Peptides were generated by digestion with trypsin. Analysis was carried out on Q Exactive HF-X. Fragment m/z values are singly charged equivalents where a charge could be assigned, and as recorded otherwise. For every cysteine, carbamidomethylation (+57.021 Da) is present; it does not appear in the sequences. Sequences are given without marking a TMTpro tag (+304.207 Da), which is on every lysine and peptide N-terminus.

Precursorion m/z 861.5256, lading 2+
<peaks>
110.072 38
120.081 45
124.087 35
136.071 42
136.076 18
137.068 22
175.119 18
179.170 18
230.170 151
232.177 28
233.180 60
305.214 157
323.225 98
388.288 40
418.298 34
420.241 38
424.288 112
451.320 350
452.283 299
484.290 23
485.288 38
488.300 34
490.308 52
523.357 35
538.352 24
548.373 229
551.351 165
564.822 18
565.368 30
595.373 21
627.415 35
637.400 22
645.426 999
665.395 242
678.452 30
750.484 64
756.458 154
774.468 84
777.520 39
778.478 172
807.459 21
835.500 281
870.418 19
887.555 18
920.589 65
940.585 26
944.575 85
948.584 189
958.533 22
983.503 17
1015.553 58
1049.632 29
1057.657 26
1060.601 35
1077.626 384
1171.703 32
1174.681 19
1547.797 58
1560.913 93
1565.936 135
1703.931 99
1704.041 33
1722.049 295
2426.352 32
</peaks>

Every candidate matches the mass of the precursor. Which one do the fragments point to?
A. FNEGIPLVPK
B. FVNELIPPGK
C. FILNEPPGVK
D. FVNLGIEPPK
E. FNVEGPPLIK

Answer: D
b and y ions with a match: 4 for A, 6 for B, 4 for C, 16 for D and 4 for E.

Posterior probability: 99%
Ions assigned: imm(F) 120.08; intact tag 305.21; a1 424.29; y1 451.32; b1 452.28; a2 523.36; y2 548.37; b2 551.35; y3-H2O 627.42; a3 637.40; y3 645.43; b3 665.40; a4 750.48; y4-H2O 756.46; y4 774.47; b4 778.48; b5 835.50; y5 887.56; a6 920.59; y6 944.58; b6 948.58; a7 1049.63; y7 1057.66; b7-NH3 1060.60; b7 1077.63; y8 1171.70; b8 1174.68; p 1722.05